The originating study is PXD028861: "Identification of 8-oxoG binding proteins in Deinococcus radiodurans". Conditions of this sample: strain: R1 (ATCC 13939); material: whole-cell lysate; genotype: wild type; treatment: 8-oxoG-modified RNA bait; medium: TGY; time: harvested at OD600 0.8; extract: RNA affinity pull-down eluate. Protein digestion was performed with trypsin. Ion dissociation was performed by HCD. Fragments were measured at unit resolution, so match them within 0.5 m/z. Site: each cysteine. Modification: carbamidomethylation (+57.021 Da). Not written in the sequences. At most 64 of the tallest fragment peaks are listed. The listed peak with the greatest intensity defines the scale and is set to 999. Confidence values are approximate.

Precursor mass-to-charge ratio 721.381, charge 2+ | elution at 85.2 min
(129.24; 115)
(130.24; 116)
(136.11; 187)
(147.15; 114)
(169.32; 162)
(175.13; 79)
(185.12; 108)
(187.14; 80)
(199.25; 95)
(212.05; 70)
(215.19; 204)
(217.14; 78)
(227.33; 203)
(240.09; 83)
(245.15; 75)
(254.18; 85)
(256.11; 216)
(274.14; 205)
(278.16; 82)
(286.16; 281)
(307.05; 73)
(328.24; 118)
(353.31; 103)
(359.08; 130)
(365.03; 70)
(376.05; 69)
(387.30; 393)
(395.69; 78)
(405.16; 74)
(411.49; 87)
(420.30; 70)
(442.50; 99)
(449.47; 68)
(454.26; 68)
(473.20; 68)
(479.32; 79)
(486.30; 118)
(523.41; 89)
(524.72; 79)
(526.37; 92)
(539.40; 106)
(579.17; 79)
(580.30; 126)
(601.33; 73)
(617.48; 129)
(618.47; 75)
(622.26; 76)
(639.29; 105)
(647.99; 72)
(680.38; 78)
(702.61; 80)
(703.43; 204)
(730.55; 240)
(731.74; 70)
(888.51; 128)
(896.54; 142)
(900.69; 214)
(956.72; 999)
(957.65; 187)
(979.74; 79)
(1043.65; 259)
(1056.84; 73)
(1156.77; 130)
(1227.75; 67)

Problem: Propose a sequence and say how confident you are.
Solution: DSALVPELADNLGK - 99%

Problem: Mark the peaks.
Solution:
147.15	y1
617.48	y6
730.55	y7
956.72	y9
274.14	b3
387.30	b4
486.30	b5
896.54	b9
129.24	y1-H2O
130.24	y1-NH3
187.14	y2-NH3
185.12	b2-H2O
256.11	b3-H2O
175.13	a2
731.74	y7 13C
957.65	y9 13C